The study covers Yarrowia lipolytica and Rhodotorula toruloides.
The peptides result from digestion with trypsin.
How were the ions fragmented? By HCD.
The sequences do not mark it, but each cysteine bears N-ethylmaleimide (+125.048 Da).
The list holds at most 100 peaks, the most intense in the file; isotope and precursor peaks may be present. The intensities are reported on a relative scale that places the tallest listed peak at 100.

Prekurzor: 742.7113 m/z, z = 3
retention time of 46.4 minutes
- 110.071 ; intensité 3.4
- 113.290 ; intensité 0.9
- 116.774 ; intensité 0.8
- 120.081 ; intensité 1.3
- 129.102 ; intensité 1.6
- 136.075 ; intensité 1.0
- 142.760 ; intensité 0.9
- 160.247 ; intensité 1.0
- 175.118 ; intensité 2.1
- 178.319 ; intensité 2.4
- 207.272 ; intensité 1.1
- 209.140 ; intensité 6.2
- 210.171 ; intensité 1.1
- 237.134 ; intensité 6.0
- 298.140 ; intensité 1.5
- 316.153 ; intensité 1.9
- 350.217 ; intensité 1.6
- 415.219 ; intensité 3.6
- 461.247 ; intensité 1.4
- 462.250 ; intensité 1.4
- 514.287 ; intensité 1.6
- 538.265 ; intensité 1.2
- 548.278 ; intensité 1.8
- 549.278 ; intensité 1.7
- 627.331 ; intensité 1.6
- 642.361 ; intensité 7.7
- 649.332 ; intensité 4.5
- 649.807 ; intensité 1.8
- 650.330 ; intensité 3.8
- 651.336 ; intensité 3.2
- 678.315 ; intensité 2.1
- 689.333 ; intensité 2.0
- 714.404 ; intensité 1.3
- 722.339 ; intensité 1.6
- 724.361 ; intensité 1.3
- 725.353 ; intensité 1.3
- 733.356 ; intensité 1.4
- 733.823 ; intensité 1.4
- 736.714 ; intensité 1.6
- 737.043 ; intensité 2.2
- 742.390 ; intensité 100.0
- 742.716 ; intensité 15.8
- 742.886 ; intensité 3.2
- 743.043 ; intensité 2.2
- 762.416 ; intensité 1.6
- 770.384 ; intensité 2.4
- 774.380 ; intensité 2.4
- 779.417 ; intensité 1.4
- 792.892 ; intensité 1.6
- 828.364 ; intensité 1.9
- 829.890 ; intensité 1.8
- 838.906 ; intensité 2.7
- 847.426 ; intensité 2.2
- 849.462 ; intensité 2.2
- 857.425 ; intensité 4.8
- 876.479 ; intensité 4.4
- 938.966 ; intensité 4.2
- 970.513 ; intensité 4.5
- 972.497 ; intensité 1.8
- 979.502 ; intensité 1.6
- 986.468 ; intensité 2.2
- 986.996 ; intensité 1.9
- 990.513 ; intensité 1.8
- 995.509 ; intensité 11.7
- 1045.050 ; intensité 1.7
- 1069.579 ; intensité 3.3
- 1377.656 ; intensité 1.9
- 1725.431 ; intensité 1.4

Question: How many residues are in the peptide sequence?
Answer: 20 residues in total.

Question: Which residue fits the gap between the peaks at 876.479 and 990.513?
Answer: Peak-to-peak difference 114.034; matches asparagine (N), residue mass 114.043.

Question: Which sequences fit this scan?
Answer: {"HVITVEGIGNTDNPHPLQER": "99%"}

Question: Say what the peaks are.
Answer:
| m/z | ion |
|---|---|
| 110.071 | imm H |
| 175.118 | y1 |
| 209.140 | a2 |
| 237.134 | b2 |
| 350.217 | b3 |
| 642.361 | y5 |
| 689.333 | y12^2+ |
| 724.361 | b14^2+ |
| 736.714 | p-H2O^3+ |
| 737.043 | p-H2O^3+ isotope |
| 742.716 | p^3+ |
| 774.380 | y14^2+ |
| 779.417 | y6 |
| 792.892 | b15^2+ |
| 829.890 | y15-H2O^2+ |
| 838.906 | y15^2+ |
| 876.479 | y7 |
| 938.966 | y17^2+ |
| 972.497 | y8-H2O |
| 986.996 | y18-NH3^2+ |
| 990.513 | y8 |
| 995.509 | y18^2+ |
| 1045.050 | y19^2+ |
| 1377.656 | y12 |